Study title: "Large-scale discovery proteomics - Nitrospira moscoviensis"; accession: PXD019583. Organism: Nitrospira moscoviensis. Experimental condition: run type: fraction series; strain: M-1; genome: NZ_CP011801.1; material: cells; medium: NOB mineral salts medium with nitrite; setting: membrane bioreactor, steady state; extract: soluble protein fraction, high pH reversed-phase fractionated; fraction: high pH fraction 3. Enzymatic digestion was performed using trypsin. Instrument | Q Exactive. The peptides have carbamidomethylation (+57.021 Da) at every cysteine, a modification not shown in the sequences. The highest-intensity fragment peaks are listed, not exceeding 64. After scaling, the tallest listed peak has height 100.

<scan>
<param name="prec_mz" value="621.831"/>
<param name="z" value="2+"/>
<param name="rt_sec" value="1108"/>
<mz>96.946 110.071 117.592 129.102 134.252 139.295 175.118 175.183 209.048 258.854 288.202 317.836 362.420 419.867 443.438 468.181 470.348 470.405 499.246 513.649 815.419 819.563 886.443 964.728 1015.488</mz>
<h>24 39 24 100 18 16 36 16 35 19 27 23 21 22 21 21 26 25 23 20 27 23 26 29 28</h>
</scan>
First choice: KVEAHNFEIR, almost certain, 99%
PTMs: none
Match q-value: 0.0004
Observed mass: 1241.647 Da
Residues the ladder does not order: K1-V2, H5-E8
Peak annotations: imm(H) = 110.071 | y1 = 175.118 | y2 = 288.202 | y8-H2O 2+ = 499.246 | y6 = 815.419 | y7 = 886.443 | y8 = 1015.488